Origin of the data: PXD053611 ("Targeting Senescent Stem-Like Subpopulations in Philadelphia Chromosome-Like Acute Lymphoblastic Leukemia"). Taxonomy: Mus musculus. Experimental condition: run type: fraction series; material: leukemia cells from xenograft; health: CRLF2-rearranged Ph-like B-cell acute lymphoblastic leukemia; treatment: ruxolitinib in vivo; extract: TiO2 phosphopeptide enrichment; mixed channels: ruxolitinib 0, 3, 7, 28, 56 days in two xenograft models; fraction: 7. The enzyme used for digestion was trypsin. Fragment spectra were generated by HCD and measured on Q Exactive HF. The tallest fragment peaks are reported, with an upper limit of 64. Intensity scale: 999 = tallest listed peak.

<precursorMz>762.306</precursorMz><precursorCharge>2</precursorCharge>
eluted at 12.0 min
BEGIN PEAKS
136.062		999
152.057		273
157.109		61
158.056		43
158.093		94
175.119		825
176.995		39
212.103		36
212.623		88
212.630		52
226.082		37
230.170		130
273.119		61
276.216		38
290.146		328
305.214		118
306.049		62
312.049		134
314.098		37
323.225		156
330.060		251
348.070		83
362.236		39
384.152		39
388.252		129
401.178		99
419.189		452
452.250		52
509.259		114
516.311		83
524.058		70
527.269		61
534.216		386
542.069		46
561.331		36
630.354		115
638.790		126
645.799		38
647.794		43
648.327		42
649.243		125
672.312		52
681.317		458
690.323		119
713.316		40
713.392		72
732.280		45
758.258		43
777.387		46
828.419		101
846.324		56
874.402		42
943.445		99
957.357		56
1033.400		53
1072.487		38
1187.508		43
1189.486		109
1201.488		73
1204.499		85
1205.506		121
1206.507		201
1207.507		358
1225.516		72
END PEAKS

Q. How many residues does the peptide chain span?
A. 9 residues in total.

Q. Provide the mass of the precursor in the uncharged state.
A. Computed: 1522.597 Da. Method: (m/z − 1.00728) × 2.

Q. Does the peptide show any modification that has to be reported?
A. Yes, the peptide is modified: a TMTpro tag on the N-terminus, oxidation on M1 and phosphorylation on T4.

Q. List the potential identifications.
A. (+304.21)-M(+15.99)QNT(+79.97)DDEDR
How sure: very strong

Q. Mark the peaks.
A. y1-H2O at 157.109; y1-NH3 at 158.093; y1 at 175.119; y2-NH3 at 273.119; y2 at 290.146; intact tag at 305.214; y3-H2O at 401.178; y3 at 419.189; b1 at 452.250; b2-CH4SO at 516.311; y4 at 534.216; b3-CH4SO at 630.354; y5 at 649.243; prec-H3PO4++ at 713.316; y6-H3PO4 at 732.280; b4-H3PO4 at 777.387; y7-H3PO4 at 846.324

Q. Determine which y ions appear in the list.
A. y1, y2, y3, y4 and y5.

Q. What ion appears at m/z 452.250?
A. The identity of the m/z 452.250 peak is b1: the first residue (M), charge 1+.